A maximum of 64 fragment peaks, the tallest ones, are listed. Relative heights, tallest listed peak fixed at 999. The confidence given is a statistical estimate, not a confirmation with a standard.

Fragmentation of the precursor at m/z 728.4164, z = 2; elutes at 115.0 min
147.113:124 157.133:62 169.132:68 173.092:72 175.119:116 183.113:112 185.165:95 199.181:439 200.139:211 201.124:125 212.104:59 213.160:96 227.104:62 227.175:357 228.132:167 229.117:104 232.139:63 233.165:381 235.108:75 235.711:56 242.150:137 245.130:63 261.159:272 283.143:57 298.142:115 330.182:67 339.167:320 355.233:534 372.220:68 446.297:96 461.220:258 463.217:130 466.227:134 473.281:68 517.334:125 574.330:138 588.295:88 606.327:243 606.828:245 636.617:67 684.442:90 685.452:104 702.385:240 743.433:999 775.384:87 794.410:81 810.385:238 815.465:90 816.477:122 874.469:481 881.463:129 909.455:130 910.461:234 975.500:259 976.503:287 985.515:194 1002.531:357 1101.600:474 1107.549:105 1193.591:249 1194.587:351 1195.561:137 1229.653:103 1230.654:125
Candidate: LLQVQMPEASVLK, 99%
Mods: none; Theoretical neutral mass: 1454.8167 Da; Precursor error: +1.1 ppm; Matched intensity: 48%; Bond coverage: 8 of 12; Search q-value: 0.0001
Fragment annotation: 147.113 = y1 | 446.297 = y4 | 517.334 = y5 | 743.433 = y7 | 372.220 = y7++ | 874.469 = y8 | 1002.531 = y9 | 1101.600 = y10 | 1229.653 = y11 | 227.175 = b2 | 355.233 = b3 | 606.327 = y11-H2O++ | 199.181 = a2 | 185.165 = internal-VL-CO | 200.139 = internal-QV-CO | 213.160 = internal-VL | 227.104 = internal-PE | 228.132 = internal-QV | 242.150 = internal-LQ | 298.142 = internal-PEA | 606.828 = y11-H2O++ 13C | 1230.654 = y11 13C

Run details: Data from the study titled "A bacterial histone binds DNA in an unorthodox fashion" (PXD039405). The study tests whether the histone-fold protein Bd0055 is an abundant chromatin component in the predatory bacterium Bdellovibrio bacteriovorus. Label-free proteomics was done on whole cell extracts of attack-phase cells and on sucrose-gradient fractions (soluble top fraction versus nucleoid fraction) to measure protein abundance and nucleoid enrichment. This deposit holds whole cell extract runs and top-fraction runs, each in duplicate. Sample conditions: organism: Bdellovibrio bacteriovorus; material: cells; extract: whole cell extract; method: Q Exactive, HCD, 120 min gradient. For digestion, trypsin was used. Fragmented using HCD.